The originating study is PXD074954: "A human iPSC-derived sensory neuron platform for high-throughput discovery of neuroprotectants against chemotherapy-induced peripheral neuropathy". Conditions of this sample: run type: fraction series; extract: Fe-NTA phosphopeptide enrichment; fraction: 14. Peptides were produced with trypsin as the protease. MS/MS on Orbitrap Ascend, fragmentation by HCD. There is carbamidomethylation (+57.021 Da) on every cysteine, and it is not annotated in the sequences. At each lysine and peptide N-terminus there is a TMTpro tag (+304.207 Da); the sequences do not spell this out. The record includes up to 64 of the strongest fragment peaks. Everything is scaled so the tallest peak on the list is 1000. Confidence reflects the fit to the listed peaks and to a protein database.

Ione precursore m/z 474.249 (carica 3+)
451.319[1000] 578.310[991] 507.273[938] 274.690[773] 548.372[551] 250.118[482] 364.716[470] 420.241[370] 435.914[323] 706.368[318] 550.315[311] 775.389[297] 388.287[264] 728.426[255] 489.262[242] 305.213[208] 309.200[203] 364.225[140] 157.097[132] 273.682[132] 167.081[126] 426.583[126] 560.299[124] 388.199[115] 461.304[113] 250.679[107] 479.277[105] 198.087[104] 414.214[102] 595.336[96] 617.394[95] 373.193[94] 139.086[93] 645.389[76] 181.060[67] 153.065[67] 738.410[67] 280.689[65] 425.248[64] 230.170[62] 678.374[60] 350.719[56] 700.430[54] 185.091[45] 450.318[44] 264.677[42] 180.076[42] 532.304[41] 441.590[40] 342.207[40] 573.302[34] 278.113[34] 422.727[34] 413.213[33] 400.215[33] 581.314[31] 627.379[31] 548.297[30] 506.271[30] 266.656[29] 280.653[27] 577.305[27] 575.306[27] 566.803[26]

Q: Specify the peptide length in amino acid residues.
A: The peptide has 7 residues.

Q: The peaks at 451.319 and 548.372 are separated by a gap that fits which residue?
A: The observed gap, 97.053, agrees with the residue mass of proline (P), 97.053.

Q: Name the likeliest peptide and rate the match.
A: DSAQS(ph)PK
Reliability: very high

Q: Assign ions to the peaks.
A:
274.69 y2^2+
305.21 intact tag
309.20 y3-H3PO4^2+
413.21 y4-H2O^2+
420.24 b1
441.59 precursor-H3PO4^3+
451.32 y1
479.28 a2
489.26 b2-H2O
507.27 b2
548.37 y2
550.32 a3
560.30 b3-H2O
578.31 b3
617.39 y3-H3PO4
678.37 a4
706.37 b4
775.39 b5-H3PO4

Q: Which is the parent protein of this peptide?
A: Rab11 family-interacting protein 5 (RAB11FIP5, Q9BXF6), residues 292 to 298.

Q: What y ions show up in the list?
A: y1 and y2.